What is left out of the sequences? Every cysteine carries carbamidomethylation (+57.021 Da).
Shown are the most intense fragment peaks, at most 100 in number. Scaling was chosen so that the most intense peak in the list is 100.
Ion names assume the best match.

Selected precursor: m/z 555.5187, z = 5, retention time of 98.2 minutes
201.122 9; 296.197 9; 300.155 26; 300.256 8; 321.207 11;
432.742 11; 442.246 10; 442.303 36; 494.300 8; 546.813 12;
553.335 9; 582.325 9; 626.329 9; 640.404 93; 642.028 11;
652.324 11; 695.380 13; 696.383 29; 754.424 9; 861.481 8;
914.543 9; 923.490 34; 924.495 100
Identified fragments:
* 296.20 = internal PVV
* 432.74 = b7-H2O++
* 442.30 = y4
* 494.30 = internal PTPVV
* 546.81 = b9++
* 626.33 = b5
* 640.40 = y6
* 754.42 = b6
Candidate peptides:
  HLDFLKQPLATQKDLTGQVPTPVVK, probability 90%
Modifications: none
Mass error: +1.2 ppm
Matched intensity: 39%
Cleavages seen: 5 of 24
Source protein: Microtubule-associated protein 1B (MAP1B, P46821)
Location: 507-531

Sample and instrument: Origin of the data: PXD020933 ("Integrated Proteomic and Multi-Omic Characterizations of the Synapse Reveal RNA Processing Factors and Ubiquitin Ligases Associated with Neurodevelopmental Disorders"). Species listed for the study: Homo sapiens and Mus musculus. Sample conditions: material: fetal cortex; time: third trimester; extract: postsynaptic density fraction. enzyme=trypsin. Measured on Q Exactive (HCD).